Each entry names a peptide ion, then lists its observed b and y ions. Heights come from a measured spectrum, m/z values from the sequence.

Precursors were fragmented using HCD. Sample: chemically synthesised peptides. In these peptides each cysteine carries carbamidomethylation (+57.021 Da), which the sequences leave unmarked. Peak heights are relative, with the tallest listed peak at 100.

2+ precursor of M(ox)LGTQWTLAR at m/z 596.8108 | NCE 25
```text
175.119 / 15.77 = y1
246.156 / 14.88 = y2
261.127 / 46.58 = b2
318.148 / 15.80 = b3
359.240 / 16.89 = y3
419.196 / 4.78 = b4
460.288 / 33.13 = y4
523.293 / 3.99 = y9(2+)
646.367 / 50.78 = y5
774.426 / 37.16 = y6
875.473 / 33.25 = y7
932.495 / 100.00 = y8
947.466 / 5.20 = b8
1045.579 / 8.07 = y9
```

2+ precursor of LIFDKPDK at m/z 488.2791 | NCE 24
```text
147.113 / 19.73 = y1
227.175 / 53.61 = b2
301.661 / 3.27 = y5(2+)
359.193 / 8.17 = y3
375.195 / 17.36 = y6(2+)
431.737 / 17.03 = y7(2+)
487.287 / 14.09 = y4
602.314 / 22.64 = y5
749.383 / 100.00 = y6
862.467 / 7.89 = y7
```

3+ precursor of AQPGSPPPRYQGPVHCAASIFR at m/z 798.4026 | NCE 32
```text
175.119 / 11.05 = y1
200.103 / 22.86 = b2
481.237 / 12.05 = y8(2+)
607.809 / 5.32 = y11(2+)
664.378 / 6.86 = y6
732.367 / 64.75 = b8
824.408 / 11.96 = y7
928.473 / 15.98 = y16(2+)
961.467 / 4.03 = y8
976.999 / 51.17 = y17(2+)
1020.515 / 8.15 = y18(2+)
1049.026 / 28.44 = y19(2+)
1097.552 / 100.00 = y20(2+)
```

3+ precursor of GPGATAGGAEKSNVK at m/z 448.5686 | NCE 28
```text
147.113 / 6.08 = y1
155.081 / 18.80 = b2
212.103 / 10.82 = b3
246.181 / 1.08 = y2
283.140 / 10.21 = b4
288.179 / 0.55 = y5(2+)
352.701 / 0.77 = y6(2+)
360.224 / 0.62 = y3
384.188 / 0.93 = b5
388.219 / 0.81 = y7(2+)
416.730 / 2.85 = y8(2+)
445.241 / 13.31 = y9(2+)
447.256 / 4.03 = y4
455.225 / 0.66 = b6
480.759 / 20.23 = y10(2+)
512.246 / 0.88 = b7
531.283 / 40.11 = y11(2+)
566.801 / 15.49 = y12(2+)
569.268 / 0.64 = b8
575.351 / 3.61 = y5
595.312 / 100.00 = y13(2+)
599.297 / 0.55 = b14(2+)
643.839 / 0.96 = y14(2+)
704.394 / 3.44 = y6
769.348 / 0.32 = b10
775.431 / 1.59 = y7
832.452 / 3.30 = y8
889.474 / 11.22 = y9
960.511 / 3.50 = y10
1061.559 / 0.87 = y11
```

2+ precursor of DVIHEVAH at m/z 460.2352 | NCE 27
```text
156.077 / 67.38 = y1
215.103 / 42.77 = b2
227.114 / 13.95 = y2
228.116 / 1.07 = y4(2+)
296.646 / 66.06 = y5(2+)
326.182 / 12.89 = y3
328.187 / 5.13 = b3
353.188 / 100.00 = y6(2+)
402.722 / 13.92 = y7(2+)
455.225 / 32.62 = y4
465.246 / 12.82 = b4
592.284 / 63.62 = y5
594.288 / 14.23 = b5
693.357 / 13.34 = b6
705.368 / 24.51 = y6
764.394 / 20.34 = b7
804.436 / 0.20 = y7
```